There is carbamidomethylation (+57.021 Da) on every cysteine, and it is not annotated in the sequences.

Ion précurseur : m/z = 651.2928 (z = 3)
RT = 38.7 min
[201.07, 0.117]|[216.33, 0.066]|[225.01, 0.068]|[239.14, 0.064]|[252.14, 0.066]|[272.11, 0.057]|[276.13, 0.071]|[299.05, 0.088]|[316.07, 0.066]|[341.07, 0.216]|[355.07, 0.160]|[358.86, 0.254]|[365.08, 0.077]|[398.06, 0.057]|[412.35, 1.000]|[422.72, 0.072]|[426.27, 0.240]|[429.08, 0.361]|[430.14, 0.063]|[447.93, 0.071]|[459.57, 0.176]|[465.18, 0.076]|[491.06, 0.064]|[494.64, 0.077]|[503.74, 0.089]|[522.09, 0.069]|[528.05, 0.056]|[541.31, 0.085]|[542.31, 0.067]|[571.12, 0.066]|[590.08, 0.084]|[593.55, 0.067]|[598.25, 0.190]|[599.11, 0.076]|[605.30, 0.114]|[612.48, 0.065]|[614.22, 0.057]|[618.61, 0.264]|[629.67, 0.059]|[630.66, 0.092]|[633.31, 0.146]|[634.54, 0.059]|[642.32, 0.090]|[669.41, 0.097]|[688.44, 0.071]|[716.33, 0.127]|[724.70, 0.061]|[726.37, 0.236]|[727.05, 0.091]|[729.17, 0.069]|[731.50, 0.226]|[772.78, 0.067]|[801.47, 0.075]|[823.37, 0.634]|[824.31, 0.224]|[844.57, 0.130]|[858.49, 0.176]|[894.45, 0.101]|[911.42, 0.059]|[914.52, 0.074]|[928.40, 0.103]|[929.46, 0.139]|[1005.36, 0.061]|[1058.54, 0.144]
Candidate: ELGQDGEEAEAPGAGDGPPR (high)
Molecular formula: C79H122N24O34 | Explained intensity: 46% | Cleavages seen: 10 of 19 | Protein: Negative elongation factor E (Nelfe, P19426) | Residues: 145-164 | Protein's organism: Mus musculus | Observed mass: 1950.857 Da | Order taken from the database: E1-E7, G17-R20
Fragment matches: 426.27 y4, 541.31 y5, 598.25 y6, 669.41 y7, 726.37 y8, 823.37 y9, 412.35 y9²⁺, 894.45 y10, 447.93 y10²⁺, 612.48 y13²⁺, 729.17 b7, 858.49 b8, 929.46 b9, 1058.54 b10, 642.32 b13²⁺, 911.42 b9-H2O, 633.31 b13-H2O²⁺, 599.11 y6 iso1, 824.31 y9 iso1

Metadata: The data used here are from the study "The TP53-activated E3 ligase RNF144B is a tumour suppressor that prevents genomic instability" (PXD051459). In terms of species, the sample is from Mus musculus. Conditions of this sample: material: oncogene-expressing (E1A, HRas G12V) mouse embryonic fibroblasts; genotype: Rnf144b knockdown (shRNA); medium: DMEM with 10% FBS. Protein digestion was performed with trypsin. The fragmentation method was HCD, and the measurements were made on Orbitrap Eclipse. Expect fragment mass errors of up to 0.5 m/z.